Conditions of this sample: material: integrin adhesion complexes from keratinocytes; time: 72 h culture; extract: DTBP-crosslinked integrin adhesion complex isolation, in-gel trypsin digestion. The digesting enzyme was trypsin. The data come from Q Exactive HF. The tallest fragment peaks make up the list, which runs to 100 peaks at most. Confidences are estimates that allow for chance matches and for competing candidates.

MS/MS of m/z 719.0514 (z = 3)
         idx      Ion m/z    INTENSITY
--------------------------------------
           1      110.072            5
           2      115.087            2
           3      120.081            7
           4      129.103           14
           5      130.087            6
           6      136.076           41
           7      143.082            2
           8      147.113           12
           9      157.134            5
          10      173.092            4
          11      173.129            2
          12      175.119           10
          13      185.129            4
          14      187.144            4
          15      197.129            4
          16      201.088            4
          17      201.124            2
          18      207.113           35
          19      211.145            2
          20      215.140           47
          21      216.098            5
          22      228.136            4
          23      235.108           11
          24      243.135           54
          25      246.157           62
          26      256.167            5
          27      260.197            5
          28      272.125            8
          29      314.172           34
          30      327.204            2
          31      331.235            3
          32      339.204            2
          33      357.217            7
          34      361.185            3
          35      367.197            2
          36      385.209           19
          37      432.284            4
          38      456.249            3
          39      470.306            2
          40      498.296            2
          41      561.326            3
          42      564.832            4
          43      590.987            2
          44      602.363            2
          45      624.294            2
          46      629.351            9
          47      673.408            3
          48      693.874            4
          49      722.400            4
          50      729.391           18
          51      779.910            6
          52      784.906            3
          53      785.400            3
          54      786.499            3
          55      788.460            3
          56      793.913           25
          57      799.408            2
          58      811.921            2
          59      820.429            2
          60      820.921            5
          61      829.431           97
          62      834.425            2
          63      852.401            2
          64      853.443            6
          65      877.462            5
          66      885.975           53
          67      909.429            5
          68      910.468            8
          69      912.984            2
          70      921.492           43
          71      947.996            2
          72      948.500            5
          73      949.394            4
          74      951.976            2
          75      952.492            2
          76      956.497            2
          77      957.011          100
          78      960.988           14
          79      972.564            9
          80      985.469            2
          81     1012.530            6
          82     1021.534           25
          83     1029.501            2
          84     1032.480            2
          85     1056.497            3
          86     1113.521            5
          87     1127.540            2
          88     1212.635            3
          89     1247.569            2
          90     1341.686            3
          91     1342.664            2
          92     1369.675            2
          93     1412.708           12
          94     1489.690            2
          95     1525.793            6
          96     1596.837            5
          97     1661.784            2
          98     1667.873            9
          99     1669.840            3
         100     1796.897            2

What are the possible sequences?
LEAAIAEAEERGELALKDAR
Conf.: very high

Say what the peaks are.
115.09	internal AA-CO
143.08	internal AA
157.13	internal AI-CO
173.09	internal EA-CO
175.12	y1
185.13	internal AI
201.09	internal EA
215.14	a2
243.14	b2
246.16	y2
256.17	internal AAI
272.13	internal EAA
314.17	b3
327.20	internal AAIA
357.22	a4
361.19	y3
367.20	b4-H2O
385.21	b4
498.30	b5
564.83	y10²⁺
602.36	y5
629.35	y11²⁺
693.87	y12²⁺
729.39	y13²⁺
784.91	y14-H2O²⁺
785.40	y14-NH3²⁺
793.91	y14²⁺
820.43	y15-H2O²⁺
820.92	y15-NH3²⁺
829.43	y15²⁺
877.46	y16-NH3²⁺
885.98	y16²⁺
912.98	y17-NH3²⁺
921.49	y17²⁺
948.00	y18-H2O²⁺
948.50	y18-NH3²⁺
957.01	y18²⁺
1012.53	y19-H2O²⁺
1021.53	y19²⁺
1369.68	b13

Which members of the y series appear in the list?
y1, y2, y3, y5, y10, y11, y12, y13, y14, y15, y16, y17, y18 and y19.

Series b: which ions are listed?
b2, b3, b4, b5 and b13.

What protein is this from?
Keratin, type II cytoskeletal 7 (KRT7, P08729), residues 332 to 351.

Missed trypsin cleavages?
Missed sites: 2, after R11 and K17.